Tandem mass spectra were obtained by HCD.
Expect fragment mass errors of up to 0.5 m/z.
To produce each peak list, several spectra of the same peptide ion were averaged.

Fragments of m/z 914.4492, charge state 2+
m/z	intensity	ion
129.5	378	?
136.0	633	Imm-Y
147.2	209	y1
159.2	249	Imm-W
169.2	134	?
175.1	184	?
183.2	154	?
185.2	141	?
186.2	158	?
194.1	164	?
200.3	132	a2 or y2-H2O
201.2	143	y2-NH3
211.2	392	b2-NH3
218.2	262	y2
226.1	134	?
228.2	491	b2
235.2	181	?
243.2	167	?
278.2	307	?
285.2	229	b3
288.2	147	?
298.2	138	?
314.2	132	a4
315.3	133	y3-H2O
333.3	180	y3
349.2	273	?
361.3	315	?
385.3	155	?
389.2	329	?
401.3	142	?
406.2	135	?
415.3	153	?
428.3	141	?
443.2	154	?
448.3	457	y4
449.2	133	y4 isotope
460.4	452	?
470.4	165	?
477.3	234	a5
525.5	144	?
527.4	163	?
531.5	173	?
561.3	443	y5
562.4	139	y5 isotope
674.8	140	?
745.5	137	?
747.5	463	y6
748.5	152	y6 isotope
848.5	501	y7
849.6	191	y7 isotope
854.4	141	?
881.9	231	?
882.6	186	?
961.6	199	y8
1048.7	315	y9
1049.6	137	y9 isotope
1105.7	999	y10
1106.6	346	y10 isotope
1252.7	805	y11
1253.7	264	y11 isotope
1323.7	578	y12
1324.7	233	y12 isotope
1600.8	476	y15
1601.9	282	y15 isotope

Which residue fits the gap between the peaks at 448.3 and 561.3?
The spacing comes out at 113.0. That corresponds to leucine or isoleucine (L/I), residue mass 113.1.

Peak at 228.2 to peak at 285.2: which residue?
They sit 57.0 apart, and that matches glycine (G) (residue mass 57.0).

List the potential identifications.
  VQGGYAFGSLTWLDDAK, 99%

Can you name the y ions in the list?
y1, y2, y3, y4, y5, y6, y7, y8, y9, y10, y11, y12 and y15.

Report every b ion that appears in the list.
b2 and b3.